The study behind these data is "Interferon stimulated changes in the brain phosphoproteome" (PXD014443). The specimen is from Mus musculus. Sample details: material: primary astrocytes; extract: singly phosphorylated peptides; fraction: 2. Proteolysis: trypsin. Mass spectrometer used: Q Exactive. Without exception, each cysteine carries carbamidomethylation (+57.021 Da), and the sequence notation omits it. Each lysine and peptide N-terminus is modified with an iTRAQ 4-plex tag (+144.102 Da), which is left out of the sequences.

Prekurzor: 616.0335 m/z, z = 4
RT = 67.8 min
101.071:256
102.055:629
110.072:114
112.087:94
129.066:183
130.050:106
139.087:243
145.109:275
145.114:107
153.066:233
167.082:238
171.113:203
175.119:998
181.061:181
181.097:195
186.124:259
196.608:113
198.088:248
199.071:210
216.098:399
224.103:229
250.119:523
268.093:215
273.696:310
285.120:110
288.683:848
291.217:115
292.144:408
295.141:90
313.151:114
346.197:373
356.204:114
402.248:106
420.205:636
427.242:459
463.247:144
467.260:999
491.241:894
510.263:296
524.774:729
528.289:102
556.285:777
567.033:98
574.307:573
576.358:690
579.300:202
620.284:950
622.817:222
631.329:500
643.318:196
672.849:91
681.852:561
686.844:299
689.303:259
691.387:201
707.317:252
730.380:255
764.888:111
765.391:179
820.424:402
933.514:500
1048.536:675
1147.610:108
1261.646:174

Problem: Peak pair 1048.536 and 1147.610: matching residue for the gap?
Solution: Gap of 99.074 observed, consistent with residue mass 99.068 for valine (V).

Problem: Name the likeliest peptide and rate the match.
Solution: M[+15.9949]QAESQS[+79.9663]PTNVDLEDKER
Confidence: 0.98

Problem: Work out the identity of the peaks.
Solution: 101.071: imm Q | 102.055: imm E | 112.087: imm R-NH3 | 145.109: tag ion | 175.119: y1 | 198.088: int SQ-H2O | 216.098: int SQ | 288.683: y3²⁺ | 292.144: b1 | 295.141: int PTN-H2O | 313.151: int PTN | 346.197: y4²⁺ | 356.204: b2-CH4SO | 402.248: int KE | 420.205: b2 | 427.242: b3-CH4SO | 463.247: a3 | 467.260: y6²⁺ | 491.241: b3 | 524.774: y7²⁺ | 556.285: b4-CH4SO | 574.307: y8²⁺ | 576.358: y3 | 620.284: b4 | 622.817: y9-NH3²⁺ | 631.329: y9²⁺ | 643.318: b5-CH4SO | 672.849: y10-H2O²⁺ | 681.852: y10²⁺ | 689.303: b5-H2O | 691.387: y4 | 707.317: b5 | 730.380: y11²⁺ | 764.888: y12-H3PO4²⁺ | 765.391: y12-H3PO4²⁺ M+1 | 820.424: y5 | 933.514: y6 | 1048.536: y7 | 1147.610: y8 | 1261.646: y9

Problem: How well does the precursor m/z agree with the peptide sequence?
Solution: The deviation from the calculated m/z of 616.0344 is -1.4 ppm.

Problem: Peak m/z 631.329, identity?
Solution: m/z 631.329 is due to y9²⁺, that is, the last 9 residues (NVDLEDKER), charge 2+.

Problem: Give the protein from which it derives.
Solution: 182 kDa tankyrase-1-binding protein (Tnks1bp1, P58871), residues 1057 to 1074.

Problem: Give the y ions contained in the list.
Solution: y1, y3, y4, y5, y6, y7, y8, y9, y10 and y11.